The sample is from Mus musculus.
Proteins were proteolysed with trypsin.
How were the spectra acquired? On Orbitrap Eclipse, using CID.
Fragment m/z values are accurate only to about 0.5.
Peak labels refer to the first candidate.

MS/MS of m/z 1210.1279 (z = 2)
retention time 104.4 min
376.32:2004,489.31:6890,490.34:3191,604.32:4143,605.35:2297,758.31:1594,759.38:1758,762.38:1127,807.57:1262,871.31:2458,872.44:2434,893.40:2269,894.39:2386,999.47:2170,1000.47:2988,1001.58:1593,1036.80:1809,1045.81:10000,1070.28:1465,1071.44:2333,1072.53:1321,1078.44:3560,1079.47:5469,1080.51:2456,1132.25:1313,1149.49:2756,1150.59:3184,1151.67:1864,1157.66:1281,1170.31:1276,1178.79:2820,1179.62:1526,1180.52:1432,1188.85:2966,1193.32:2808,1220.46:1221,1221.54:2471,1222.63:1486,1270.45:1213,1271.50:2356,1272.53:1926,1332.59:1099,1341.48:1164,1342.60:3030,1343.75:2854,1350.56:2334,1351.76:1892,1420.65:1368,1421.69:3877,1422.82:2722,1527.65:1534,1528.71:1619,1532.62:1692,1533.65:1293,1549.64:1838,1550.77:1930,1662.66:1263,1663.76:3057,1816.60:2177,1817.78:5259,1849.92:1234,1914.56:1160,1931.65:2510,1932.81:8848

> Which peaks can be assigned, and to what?
489.31: y2; 604.32: y3; 1078.44: y8; 1149.49: y9; 871.31: b6; 893.40: y6; 999.47: b7; 376.32: y1; 758.31: b5; 1420.65: y12; 1220.46: y10; 1270.45: b10; 1341.48: b11; 1332.59: y11-NH3

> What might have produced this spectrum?
[+229.1629]-TPGSWLQAEAAGQSSDDIK[+229.1629]
Match confidence: 99%

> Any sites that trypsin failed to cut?
Count: 0.

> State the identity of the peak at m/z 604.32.
What appears at m/z 604.32 is y3, namely the last 3 residues (DIK), charge 1+.